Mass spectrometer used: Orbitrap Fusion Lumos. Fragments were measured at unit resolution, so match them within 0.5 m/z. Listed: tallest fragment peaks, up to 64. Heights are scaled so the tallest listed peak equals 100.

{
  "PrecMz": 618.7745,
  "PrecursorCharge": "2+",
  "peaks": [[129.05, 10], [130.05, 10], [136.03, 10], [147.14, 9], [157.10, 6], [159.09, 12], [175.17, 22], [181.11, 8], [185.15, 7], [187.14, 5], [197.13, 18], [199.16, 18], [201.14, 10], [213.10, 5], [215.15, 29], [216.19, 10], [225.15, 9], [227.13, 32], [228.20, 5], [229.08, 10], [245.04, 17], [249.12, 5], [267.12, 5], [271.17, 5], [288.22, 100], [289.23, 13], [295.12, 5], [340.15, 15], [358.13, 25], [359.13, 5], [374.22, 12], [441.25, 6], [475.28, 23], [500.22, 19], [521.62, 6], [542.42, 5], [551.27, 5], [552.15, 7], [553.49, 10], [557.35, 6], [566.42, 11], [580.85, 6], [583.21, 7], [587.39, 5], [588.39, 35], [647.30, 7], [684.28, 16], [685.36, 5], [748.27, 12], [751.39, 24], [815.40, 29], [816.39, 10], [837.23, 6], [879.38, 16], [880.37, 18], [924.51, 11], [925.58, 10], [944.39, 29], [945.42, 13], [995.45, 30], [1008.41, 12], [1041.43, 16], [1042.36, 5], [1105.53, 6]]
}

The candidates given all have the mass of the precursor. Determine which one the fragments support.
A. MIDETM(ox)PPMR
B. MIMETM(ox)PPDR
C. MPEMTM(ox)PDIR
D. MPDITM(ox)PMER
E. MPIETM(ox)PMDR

C, peptide MPEMTM(ox)PDIR. Matching the b and y ions to the spectrum gives 8 for A, 4 for B, 12 for C, 6 for D and 6 for E.

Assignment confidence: confident, 99%
Annotated peaks: 175.17 y1+; 288.22 y2+; 500.22 y4+; 647.30 y5+; 748.27 y6+; 879.38 y7+; 1008.41 y8+; 1105.53 y9+; 553.49 y9++; 229.08 b2+; 358.13 b3+; 157.10 y1-H2O+; 271.17 y2-NH3+; 340.15 b3-H2O+; 201.14 a2+; 359.13 b3+ iso1